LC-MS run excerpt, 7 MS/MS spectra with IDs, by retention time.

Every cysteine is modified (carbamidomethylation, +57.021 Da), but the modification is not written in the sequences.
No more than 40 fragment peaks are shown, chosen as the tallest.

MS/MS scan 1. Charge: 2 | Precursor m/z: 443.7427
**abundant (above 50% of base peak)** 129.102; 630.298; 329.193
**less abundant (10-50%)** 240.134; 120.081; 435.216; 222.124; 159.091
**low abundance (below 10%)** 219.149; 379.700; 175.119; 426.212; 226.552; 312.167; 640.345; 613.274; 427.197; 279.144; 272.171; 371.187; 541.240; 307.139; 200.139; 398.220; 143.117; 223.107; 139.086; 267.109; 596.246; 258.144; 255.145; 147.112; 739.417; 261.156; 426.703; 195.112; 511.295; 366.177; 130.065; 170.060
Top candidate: FVEHINK (highly likely)
Matched peaks: 147.112 -> y_1; 261.156 -> y_2; 511.295 -> y_4; 640.345 -> y_5; 739.417 -> y_6; 129.102 -> y_1-H2O; 312.167 -> y_5-NH3++; 219.149 -> a_2; 120.081 -> immonium F

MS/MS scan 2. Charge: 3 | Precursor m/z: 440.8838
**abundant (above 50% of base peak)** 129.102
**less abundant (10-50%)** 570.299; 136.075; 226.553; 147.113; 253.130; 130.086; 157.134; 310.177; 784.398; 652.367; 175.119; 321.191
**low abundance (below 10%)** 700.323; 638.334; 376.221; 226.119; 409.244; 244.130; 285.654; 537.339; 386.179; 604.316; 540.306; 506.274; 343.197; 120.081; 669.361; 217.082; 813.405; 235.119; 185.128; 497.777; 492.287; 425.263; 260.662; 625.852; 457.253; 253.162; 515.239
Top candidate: YKSEICDHIR (highly likely)
Matched peaks: 175.119 -> y_1; 425.263 -> y_3; 700.323 -> y_5; 813.405 -> y_6; 515.239 -> y_8++; 136.075 -> immonium Y

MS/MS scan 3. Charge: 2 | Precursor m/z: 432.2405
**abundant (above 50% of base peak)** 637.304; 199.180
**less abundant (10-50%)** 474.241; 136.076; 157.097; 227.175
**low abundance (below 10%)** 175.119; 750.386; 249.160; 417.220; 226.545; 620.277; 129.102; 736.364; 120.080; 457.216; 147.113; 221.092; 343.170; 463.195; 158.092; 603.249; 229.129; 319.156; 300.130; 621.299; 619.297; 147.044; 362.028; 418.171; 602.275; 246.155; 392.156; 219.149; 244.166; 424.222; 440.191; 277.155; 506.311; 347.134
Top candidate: LIYGGNAR (almost certain)
Matched peaks: 175.119 -> y_1; 246.155 -> y_2; 417.220 -> y_4; 474.241 -> y_5; 637.304 -> y_6; 319.156 -> y_6++; 750.386 -> y_7; 227.175 -> b_2; 158.092 -> y_1-NH3; 229.129 -> y_2-NH3; 343.170 -> y_3-NH3; 457.216 -> y_5-NH3; 620.277 -> y_6-NH3; 199.180 -> a_2; 221.092 -> int(YG); 249.160 -> int(IY-CO); 277.155 -> int(IY); 300.130 -> int(GGNA); 392.156 -> int(YGGN); 136.076 -> immonium Y

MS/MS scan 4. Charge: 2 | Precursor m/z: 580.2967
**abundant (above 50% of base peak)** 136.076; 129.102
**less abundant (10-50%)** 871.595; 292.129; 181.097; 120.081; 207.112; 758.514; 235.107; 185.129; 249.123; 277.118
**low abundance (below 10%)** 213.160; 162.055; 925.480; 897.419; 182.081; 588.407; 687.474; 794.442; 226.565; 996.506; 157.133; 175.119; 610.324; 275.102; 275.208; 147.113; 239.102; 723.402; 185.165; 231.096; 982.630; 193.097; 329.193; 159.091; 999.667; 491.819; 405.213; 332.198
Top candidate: YAMALYNVSK (almost certain)
Matched peaks: 147.113 -> y_1; 610.324 -> y_5; 723.402 -> y_6; 794.442 -> y_7; 925.480 -> y_8; 996.506 -> y_9; 235.107 -> b_2; 129.102 -> y_1-H2O; 207.112 -> a_2; 136.076 -> immonium Y

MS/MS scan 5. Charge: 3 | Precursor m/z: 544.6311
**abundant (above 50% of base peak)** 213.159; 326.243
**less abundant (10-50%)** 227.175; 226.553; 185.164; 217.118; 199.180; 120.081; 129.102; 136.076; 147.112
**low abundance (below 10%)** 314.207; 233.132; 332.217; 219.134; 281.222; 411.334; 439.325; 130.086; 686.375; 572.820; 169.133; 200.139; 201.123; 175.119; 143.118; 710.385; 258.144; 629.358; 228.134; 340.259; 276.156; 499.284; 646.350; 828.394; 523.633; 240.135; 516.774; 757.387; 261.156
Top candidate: M(ox)LNILNDRISAVEK (highly likely)
Matched peaks: 147.112 -> y_1; 276.156 -> y_2; 572.820 -> y_10++; 629.358 -> y_11++; 686.375 -> y_12++; 129.102 -> y_1-H2O; 130.086 -> y_1-NH3; 258.144 -> y_2-H2O; 233.132 -> a_2

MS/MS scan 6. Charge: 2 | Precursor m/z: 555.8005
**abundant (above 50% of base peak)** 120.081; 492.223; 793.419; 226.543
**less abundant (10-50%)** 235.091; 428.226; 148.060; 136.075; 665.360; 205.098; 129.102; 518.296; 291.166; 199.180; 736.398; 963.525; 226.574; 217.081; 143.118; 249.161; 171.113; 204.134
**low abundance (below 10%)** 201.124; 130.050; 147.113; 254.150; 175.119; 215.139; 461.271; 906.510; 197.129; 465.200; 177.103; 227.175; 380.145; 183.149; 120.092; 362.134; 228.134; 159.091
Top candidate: FGIGAFGGLSGK (almost certain)
Matched peaks: 147.113 -> y_1; 204.134 -> y_2; 291.166 -> y_3; 461.271 -> y_5; 518.296 -> y_6; 665.360 -> y_7; 736.398 -> y_8; 793.419 -> y_9; 906.510 -> y_10; 963.525 -> y_11; 205.098 -> b_2; 129.102 -> y_1-H2O; 428.226 -> b_5-H2O; 177.103 -> a_2; 143.118 -> int(GI-CO); 171.113 -> int(GI); 201.124 -> int(LS); 228.134 -> int(GIG); 120.081 -> immonium F

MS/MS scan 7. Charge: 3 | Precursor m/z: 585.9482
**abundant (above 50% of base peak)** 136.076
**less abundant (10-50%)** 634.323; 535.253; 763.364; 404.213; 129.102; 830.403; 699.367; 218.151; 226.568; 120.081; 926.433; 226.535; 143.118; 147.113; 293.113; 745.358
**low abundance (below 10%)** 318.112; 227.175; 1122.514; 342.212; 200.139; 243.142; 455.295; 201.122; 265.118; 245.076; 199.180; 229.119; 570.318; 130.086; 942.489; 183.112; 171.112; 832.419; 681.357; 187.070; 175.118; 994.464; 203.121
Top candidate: NKVLDEMYEVMGEAK (almost certain)
Matched peaks: 147.113 -> y_1; 218.151 -> y_2; 404.213 -> y_4; 535.253 -> y_5; 634.323 -> y_6; 763.364 -> y_7; 926.433 -> y_8; 243.142 -> b_2; 342.212 -> b_3; 455.295 -> b_4; 570.318 -> b_5; 699.367 -> b_6; 830.403 -> b_7; 1122.514 -> b_9; 129.102 -> y_1-H2O; 130.086 -> y_1-NH3; 200.139 -> y_2-H2O; 201.122 -> y_2-NH3; 745.358 -> y_7-H2O; 681.357 -> b_6-H2O; 187.070 -> int(GE); 229.119 -> int(LD); 245.076 -> int(DE); 265.118 -> int(YE-CO); 293.113 -> int(YE); 318.112 -> int(MGE); 136.076 -> immonium Y

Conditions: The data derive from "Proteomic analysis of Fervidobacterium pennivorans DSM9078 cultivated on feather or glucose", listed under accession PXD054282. Organism: Fervidobacterium pennivorans DSM 9078. Sample conditions: strain: DSM 9078; genome: CP003260. The protein sample was treated with trypsin for digestion. Acquired on Orbitrap Exploris 480.